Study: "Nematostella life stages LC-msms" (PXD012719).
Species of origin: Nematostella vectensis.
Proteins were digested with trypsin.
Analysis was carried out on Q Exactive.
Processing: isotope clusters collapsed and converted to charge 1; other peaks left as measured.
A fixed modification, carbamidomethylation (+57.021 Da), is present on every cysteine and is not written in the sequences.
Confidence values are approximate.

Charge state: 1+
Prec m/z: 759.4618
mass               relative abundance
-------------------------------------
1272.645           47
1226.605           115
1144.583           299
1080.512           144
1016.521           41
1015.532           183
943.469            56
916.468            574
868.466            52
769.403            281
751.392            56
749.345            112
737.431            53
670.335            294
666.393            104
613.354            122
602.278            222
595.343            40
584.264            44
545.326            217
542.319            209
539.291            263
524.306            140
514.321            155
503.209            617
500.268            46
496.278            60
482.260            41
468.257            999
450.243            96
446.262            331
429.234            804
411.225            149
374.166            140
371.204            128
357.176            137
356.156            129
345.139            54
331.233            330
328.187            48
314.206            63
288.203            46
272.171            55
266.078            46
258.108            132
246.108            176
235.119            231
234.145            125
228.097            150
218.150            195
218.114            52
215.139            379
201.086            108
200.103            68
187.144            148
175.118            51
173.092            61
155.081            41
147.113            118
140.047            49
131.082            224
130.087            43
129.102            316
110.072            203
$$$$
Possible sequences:
  TLVDIAK (uncertain)
  TLVDLAK (uncertain)
I/L variants: identical fragment masses.
Fragment annotation under the best match:
- y1-H2O, 129.102
- y1, 147.113
- a2, 187.144
- b2, 215.139
- y2, 218.150
- b3, 314.206
- int LVD, 328.187
- y3, 331.233
- b4-H2O, 411.225
- b4, 429.234
- y4, 446.262
- a5, 514.321
- b5-H2O, 524.306
- b5, 542.319
- y5, 545.326
- b6-H2O, 595.343
- b6, 613.354